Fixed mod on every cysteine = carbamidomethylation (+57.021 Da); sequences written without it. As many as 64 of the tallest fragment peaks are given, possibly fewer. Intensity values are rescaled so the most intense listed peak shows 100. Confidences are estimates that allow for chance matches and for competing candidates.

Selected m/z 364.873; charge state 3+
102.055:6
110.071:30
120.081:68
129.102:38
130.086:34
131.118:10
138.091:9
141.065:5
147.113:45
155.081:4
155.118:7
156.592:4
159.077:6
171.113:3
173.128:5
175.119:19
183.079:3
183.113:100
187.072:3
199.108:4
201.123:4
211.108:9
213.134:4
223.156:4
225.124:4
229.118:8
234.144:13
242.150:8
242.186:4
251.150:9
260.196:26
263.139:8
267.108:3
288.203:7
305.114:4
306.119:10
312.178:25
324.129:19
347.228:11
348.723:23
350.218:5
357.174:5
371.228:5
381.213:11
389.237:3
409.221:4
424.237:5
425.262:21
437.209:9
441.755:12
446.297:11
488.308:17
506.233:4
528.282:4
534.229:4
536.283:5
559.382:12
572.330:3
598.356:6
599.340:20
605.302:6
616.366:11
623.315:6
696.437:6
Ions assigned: {"102.055": "imm(E)", "110.071": "imm(H)", "129.102": "y1-H2O", "130.086": "y1-NH3", "147.113": "y1", "159.077": "internal-GE-CO", "173.128": "internal-SI-CO", "183.113": "a2", "187.072": "internal-GE", "201.123": "internal-SI", "211.108": "b2", "223.156": "internal-HL-CO", "242.186": "y2-H2O", "251.150": "internal-HL", "260.196": "y2", "267.108": "internal-EH", "306.119": "internal-GEH-H2O", "324.129": "internal-GEH", "347.228": "y3", "348.723": "y6(2+)", "350.218": "internal-HLV", "441.755": "y8(2+)", "446.297": "y4", "506.233": "a5", "534.229": "b5", "559.382": "y5", "696.437": "y6"}
Call: E(-18.01)VGEHLVSIK - favoured, 75% / EVGE(-18.01)HLVSIK - outside chance, 15%
Protein: Filamin-B (FLNB, O75369)
Taxon: Homo sapiens
Measured neutral mass: 1091.597 Da

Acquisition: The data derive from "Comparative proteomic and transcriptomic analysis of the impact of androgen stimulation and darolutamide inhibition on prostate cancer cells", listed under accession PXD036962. Source organism: Homo sapiens. Experimental condition: strain: VCaP; material: prostate cancer cell line. The proteins underwent trypsin digestion. Spectra were acquired by HCD fragmentation; the instrument was Q Exactive Plus.